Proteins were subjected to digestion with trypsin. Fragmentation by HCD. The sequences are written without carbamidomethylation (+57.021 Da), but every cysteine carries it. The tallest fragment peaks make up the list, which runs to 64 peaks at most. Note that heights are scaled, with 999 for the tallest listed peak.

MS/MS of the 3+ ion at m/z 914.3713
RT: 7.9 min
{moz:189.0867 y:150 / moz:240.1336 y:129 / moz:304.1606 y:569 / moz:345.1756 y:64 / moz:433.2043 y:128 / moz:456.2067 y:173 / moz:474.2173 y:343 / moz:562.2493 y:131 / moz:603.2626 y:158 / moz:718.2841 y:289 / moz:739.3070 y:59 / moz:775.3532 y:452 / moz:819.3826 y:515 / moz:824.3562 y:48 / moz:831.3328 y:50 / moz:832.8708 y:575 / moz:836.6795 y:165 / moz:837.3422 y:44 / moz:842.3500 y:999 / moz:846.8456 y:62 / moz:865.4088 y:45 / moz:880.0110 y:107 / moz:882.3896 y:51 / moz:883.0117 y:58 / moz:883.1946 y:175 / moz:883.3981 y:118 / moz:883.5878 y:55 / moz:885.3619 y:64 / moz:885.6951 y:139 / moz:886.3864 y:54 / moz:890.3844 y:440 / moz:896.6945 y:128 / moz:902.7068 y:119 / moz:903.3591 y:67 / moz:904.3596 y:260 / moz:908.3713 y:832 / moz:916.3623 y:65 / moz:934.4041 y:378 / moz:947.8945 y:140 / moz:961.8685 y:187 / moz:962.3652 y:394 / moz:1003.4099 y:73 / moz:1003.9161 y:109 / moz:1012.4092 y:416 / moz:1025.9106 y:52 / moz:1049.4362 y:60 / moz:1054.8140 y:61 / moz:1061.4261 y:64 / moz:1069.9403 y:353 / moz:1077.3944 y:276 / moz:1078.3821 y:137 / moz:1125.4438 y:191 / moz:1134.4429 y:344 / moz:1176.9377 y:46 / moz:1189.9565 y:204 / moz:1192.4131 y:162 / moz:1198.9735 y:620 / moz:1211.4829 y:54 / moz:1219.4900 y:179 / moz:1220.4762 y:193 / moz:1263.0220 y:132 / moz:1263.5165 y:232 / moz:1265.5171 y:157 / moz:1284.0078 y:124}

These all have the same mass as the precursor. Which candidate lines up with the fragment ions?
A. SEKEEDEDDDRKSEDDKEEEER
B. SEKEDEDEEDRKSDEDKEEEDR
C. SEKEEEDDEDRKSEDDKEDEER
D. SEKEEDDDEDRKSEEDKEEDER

SEKEEDEDDDRKSEDDKEEEER, option A. Matched b and y ion counts: 29 for A, 12 for B, 14 for C and 19 for D.

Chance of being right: 0.90
Assignments:
- 189.09: a2
- 304.16: y2
- 345.18: b3
- 433.20: y3
- 456.21: b4-H2O
- 474.22: b4
- 562.25: y4
- 603.26: b5
- 718.28: b6
- 775.35: y12++
- 819.38: y6
- 824.36: y13-NH3++
- 832.87: y13++
- 842.35: y20+++
- 846.85: b14++
- 885.36: y21+++
- 885.70: y21+++ iso1
- 890.38: y14++
- 904.36: b15++
- 908.37: precursor-H2O+++
- 934.40: y7
- 947.89: y15++
- 961.87: b16++
- 962.37: b8
- 1003.41: y16-H2O++
- 1003.92: y16-NH3++
- 1012.41: y16++
- 1025.91: b17++
- 1049.44: y8
- 1061.43: y17-NH3++
- 1069.94: y17++
- 1077.39: b9
- 1125.44: y18-H2O++
- 1134.44: y18++
- 1189.96: y19-H2O++
- 1192.41: b10
- 1198.97: y19++
- 1219.49: b20++
- 1263.02: y20++
- 1263.52: y20++ iso1
- 1265.52: y10
- 1284.01: b21++